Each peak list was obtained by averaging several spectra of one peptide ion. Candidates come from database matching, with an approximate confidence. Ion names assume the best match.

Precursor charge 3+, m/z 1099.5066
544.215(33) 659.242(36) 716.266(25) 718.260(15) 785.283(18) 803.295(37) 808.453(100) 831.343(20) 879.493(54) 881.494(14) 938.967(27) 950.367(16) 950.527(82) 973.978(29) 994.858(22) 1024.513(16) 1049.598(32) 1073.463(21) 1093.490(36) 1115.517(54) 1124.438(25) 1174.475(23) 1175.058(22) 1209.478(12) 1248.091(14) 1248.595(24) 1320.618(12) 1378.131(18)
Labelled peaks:
* 808.453 = y7
* 879.493 = y8
* 950.527 = y9
* 1049.598 = y10
* 973.978 = y18^2+
* 544.215 = b5
* 659.242 = b6
* 716.266 = b7
* 803.295 = b8
* 950.367 = b9
* 785.283 = b8-18
* 1093.490 = p-18^3+
First choice: ADLDEDGSFDDAVAGC(+57.02)DYAFLVAAPVNLHTK
Posterior probability: 90%
Formula: C144H214N36O51S
Matched intensity: 59%
Residues the ladder does not order: A1-E5, D10-V13, A14-L21, P25-K31

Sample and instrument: This sample is of Zea mays origin. Fragmentation method: CID.